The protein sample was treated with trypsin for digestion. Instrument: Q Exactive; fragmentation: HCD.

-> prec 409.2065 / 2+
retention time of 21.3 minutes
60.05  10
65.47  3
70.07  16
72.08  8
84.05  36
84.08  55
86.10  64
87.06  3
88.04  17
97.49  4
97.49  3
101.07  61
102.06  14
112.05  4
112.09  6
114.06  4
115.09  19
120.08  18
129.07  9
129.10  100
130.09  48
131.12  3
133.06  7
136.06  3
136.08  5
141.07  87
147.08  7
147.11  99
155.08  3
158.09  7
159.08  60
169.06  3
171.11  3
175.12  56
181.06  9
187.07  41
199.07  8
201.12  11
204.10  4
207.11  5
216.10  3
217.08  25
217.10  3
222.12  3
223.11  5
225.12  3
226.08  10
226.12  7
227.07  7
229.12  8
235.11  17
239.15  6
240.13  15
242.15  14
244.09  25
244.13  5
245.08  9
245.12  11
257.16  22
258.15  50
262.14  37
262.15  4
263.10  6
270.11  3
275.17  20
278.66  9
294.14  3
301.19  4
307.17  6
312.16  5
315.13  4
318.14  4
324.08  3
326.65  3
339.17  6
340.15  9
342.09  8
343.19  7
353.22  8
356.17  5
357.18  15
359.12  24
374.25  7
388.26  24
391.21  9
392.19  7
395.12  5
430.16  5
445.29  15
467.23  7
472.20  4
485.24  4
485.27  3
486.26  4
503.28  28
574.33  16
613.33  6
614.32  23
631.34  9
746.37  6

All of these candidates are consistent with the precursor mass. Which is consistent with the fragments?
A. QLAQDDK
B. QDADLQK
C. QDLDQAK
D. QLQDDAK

Option B, QDADLQK. Matching the b and y ions to the spectrum gives 3 for A, 7 for B, 5 for C and 3 for D.

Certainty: almost certain
Annotated peaks: y1 = 147.11, y2 = 275.17, y3 = 388.26, y4 = 503.28, b2 = 244.09, b3 = 315.13, b4 = 430.16, y1-18 = 129.10, y1-17 = 130.09, y2-18 = 257.16, y2-17 = 258.15, y4-18 = 485.27, y4-17 = 486.26, b2-18 = 226.08, b2-17 = 227.07, a1 = 101.07, a2 = 216.10, internal DLQ = 357.18, immonium Q-17 = 84.05, immonium K-17 = 84.08, immonium L/I = 86.10, immonium D = 88.04